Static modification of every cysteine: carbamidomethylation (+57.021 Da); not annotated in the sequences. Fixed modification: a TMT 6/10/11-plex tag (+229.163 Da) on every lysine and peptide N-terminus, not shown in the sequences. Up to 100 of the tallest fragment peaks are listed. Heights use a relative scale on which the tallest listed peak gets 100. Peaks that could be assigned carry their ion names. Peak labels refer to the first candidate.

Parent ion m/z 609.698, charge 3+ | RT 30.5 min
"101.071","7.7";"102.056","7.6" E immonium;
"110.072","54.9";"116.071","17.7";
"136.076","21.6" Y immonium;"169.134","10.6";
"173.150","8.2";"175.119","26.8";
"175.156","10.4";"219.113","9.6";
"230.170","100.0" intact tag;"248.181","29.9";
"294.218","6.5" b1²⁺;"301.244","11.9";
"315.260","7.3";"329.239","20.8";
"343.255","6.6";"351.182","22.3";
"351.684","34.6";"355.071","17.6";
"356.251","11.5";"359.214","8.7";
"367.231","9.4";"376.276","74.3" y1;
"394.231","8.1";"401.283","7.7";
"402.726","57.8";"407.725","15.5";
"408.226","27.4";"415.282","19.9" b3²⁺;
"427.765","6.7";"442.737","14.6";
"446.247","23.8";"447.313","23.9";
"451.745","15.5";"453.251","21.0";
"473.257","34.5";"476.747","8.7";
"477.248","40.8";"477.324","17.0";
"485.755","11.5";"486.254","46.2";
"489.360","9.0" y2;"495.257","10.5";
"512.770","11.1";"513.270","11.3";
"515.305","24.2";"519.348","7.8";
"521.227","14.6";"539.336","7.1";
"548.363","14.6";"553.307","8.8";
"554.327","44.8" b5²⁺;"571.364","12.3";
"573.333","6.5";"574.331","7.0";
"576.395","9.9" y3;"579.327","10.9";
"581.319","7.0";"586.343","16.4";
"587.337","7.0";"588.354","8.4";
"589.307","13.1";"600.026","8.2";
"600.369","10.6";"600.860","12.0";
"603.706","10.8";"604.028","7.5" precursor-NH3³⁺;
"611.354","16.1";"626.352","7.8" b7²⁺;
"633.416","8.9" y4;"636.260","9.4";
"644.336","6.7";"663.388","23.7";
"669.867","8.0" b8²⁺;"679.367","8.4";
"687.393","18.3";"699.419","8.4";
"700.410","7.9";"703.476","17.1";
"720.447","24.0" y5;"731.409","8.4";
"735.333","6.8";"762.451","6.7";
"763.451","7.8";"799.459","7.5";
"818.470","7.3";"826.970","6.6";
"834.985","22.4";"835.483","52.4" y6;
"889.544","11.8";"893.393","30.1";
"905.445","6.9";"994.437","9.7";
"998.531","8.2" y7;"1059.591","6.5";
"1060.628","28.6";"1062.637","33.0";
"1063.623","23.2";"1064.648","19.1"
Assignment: KLEYDSGSLK
Assignment confidence: confident
Mods: only the fixed ones | Chemical formula: C74[13C]12H142N15[15N]3O24 | Monoisotopic mass: 1826.0758 Da | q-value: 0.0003 | Stretches of unproven order: L2-E3

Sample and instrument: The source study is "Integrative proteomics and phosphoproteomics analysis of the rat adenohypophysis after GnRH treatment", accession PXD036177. The sample was taken from Rattus norvegicus. Sample conditions: material: adenohypophysis; multiplexed conditions: negative control and GnRH (gonadorelin) treated. Digestion was done with trypsin. Fragment spectra were generated by HCD and measured on Q Exactive HF.